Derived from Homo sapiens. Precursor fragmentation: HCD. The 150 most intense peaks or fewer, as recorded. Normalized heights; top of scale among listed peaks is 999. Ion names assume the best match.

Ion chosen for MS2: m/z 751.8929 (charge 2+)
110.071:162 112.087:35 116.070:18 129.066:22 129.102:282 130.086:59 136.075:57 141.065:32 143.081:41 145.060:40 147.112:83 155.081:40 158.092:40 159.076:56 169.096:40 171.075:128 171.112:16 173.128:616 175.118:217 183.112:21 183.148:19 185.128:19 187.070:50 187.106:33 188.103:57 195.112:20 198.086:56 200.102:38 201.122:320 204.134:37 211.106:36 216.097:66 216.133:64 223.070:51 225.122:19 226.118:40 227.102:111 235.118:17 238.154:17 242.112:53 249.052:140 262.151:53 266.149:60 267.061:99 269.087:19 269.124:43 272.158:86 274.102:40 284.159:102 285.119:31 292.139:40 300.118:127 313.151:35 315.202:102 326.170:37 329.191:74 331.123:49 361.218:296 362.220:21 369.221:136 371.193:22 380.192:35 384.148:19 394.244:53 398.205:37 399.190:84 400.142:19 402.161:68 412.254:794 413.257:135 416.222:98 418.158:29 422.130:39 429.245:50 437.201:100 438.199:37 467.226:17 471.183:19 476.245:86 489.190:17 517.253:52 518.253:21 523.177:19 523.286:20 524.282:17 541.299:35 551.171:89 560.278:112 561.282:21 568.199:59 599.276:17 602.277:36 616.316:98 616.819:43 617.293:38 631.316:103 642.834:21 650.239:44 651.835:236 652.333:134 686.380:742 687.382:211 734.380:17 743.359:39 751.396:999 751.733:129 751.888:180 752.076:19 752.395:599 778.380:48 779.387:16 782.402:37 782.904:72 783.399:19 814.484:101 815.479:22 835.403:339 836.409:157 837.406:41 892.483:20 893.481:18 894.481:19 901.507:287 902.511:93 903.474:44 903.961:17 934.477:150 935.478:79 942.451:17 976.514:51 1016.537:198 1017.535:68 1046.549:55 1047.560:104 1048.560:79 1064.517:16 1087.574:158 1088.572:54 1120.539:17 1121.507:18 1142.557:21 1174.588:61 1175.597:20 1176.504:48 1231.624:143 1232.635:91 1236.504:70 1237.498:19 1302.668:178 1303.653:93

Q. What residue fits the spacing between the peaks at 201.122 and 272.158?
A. gap=71.036; residue=alanine (A); residue mass=71.037

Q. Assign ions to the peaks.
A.
* 175.118 = y1 +R
* 262.151 = y2 +S
* 361.218 = y3 +V
* 476.245 = y4 +D
* 686.380 = y6 +PI
* 814.484 = y7 +K
* 901.507 = y8 +S
* 1016.537 = y9 +D
* 1087.574 = y10 +A
* 1174.588 = y11 +S
* 1231.624 = y12 +G
* 616.316 = y12^2
* 1302.668 = y13 +A
* 651.835 = y13^2
* 201.122 = b2 +SI
* 272.158 = b3 +A
* 602.277 = b7
* 1142.557 = b12
* 158.092 = y1-NH3
* 642.834 = y13-H2O^2
* 183.112 = b2-H2O
* 398.205 = b5-H2O
* 173.128 = a2
* 751.888 = parent^2
* 129.066 = AG internal
* 141.065 = SA-H2O internal
* 145.060 = GS internal
* 159.076 = SA internal
* 169.096 = VS-H2O internal
* 185.128 = IA internal
* 187.070 = AD internal
* 187.106 = VS internal
* 198.086 = AGS-H2O internal
* 216.097 = AGS internal
* 216.133 = SK internal
* 274.102 = SAD internal
* 326.170 = PID internal
* 331.123 = GSAD internal
* 112.087 = imm(R-NH3)
* 362.220 = y3 M+1
* 616.819 = y12^2 M+1
* 652.333 = y13^2 M+1
* 687.382 = y6 M+1
* 902.511 = y8 M+1
* 1017.535 = y9 M+1
* 1088.572 = y10 M+1
* 1175.597 = y11 M+1
* 1232.635 = y12 M+1

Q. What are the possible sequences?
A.
- SIAGSADSKPIDVSR: very high, 99%